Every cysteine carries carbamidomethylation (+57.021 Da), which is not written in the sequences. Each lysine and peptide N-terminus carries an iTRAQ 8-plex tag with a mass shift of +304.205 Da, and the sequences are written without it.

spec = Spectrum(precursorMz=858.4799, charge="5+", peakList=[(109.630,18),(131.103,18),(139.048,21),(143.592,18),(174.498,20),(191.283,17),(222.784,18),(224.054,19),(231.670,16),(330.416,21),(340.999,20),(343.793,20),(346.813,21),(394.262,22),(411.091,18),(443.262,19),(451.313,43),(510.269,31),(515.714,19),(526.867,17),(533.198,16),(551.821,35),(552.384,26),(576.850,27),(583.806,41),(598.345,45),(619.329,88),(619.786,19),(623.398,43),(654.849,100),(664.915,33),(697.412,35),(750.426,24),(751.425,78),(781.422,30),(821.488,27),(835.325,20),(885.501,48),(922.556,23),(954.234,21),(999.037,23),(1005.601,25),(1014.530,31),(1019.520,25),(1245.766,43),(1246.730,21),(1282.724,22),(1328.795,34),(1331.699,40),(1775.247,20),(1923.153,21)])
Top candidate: FADIPNGFAALSAIPQAGLIQIIAFIGFLETSVM(ox)K
Estimated confidence: about even, 60%
Precursor neutral mass: 4287.363 Da
Matched peaks: y1 = 451.31, y2 = 598.35, y3 = 697.41, b4 = 751.43, y5-CH4SO = 821.49, y6 = 1014.53, y9 = 1331.70

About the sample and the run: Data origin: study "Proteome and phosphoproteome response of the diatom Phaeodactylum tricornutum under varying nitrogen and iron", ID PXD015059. Sample source (organism): Phaeodactylum tricornutum. The sample: material: cells. Protease used: trypsin. Which instrument? LTQ Orbitrap Velos.